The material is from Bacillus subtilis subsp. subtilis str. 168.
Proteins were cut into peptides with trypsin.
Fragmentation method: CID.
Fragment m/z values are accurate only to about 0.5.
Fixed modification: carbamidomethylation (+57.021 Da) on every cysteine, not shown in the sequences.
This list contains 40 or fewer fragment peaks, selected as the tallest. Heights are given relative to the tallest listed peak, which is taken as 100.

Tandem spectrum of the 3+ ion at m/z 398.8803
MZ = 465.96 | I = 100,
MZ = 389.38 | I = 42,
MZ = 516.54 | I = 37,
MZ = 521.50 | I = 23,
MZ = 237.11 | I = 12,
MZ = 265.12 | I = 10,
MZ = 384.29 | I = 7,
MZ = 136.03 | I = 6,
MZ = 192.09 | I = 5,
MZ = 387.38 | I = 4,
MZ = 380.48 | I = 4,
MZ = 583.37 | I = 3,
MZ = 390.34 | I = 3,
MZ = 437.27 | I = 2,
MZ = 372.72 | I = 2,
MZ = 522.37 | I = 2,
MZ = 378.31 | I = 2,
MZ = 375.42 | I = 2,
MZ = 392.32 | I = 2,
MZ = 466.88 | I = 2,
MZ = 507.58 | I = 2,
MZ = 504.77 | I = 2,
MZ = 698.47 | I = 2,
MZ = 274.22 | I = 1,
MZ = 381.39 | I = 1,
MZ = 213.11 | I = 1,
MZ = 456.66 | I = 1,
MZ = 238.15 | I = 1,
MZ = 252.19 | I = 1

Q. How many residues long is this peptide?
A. Length: 10 residues.

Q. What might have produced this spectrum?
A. YTGPSWKLSR
Confidence: 0.99

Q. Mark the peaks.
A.
mz,ion
375.42,y3
437.27,y7^2+
465.96,y8^2+
516.54,y9^2+
265.12,b2
237.11,a2